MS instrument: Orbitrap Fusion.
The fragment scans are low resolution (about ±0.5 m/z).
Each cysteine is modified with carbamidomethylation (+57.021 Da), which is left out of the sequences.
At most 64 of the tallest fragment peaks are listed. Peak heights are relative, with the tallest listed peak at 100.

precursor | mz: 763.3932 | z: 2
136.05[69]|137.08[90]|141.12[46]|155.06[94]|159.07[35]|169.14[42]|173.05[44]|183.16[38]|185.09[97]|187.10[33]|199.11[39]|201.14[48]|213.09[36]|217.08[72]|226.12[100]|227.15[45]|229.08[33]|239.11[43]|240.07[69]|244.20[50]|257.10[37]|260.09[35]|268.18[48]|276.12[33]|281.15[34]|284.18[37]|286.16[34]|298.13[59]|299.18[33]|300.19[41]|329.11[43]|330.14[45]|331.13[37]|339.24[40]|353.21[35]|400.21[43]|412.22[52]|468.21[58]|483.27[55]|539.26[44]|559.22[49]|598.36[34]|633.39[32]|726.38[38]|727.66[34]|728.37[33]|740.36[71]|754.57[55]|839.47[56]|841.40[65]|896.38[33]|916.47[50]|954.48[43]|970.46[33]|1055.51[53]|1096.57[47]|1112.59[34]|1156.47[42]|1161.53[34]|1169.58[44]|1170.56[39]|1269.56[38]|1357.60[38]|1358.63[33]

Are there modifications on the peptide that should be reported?
Yes; a heavy SILAC label on K15.

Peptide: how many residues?
15 amino acid residues.

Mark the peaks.
* 155.06 = y1 +K[+8.0142]
* 226.12 = y2 +A
* 412.22 = y4 +GE
* 483.27 = y5 +A
* 740.36 = y8 +GSL
* 839.47 = y9 +V
* 970.46 = y10 +M
* 1156.47 = y12 +DA
* 1269.56 = y13 +I
* 257.10 = b2 +QQ
* 137.08 = y1-H2O
* 239.11 = b2-H2O
* 240.07 = b2-NH3
* 468.21 = b4-NH3
* 539.26 = b5-NH3
* 1096.57 = b11-H2O
* 229.08 = a2
* 754.57 = parent-H2O^2

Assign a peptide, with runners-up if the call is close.
#1 QQIDAMVGSLAGEAK[+8.0142], 99%

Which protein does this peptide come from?
Transcription initiation factor TFIID subunit 5 (TAF5, Q15542), residues 350 to 364.

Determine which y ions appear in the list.
y1, y2, y4, y5, y8, y9, y10, y12 and y13.